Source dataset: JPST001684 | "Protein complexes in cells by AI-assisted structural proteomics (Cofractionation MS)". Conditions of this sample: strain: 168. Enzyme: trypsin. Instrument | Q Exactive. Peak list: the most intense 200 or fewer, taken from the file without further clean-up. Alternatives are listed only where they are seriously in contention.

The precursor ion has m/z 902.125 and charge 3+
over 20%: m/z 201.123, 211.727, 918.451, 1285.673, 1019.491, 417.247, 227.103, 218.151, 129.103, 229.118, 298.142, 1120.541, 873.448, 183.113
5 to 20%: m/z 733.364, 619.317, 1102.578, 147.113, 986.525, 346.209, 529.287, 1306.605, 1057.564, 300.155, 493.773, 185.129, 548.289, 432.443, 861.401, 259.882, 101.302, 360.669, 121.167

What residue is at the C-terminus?
K, lysine.

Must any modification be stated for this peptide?
Negative.

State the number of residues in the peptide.
Number of residues: 26.

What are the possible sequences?
#1 EVPEAPHEVLLALDATTGQNAMAQAK, probability 0.99

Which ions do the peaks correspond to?
- 129.103: y1-18
- 147.113: y1
- 185.129: LA internal
- 201.123: a2
- 218.151: y2
- 227.103: PE internal
- 229.118: b2
- 298.142: PEA internal
- 300.155: ALD internal
- 346.209: y3
- 417.247: y4
- 548.289: y5
- 619.317: y6
- 733.364: y7
- 918.451: y9
- 1019.491: y10
- 1120.541: y11
- 1285.673: b12
- 1306.605: y13

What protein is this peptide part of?
Signal recognition particle receptor FtsY (ftsY, P51835), residues 234 to 259.

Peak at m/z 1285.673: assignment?
The annotation at m/z 1285.673 is b12, which stands for the first 12 residues (EVPEAPHEVLLA), charge 1+.

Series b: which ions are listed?
b2 and b12.

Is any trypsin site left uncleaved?
There are none.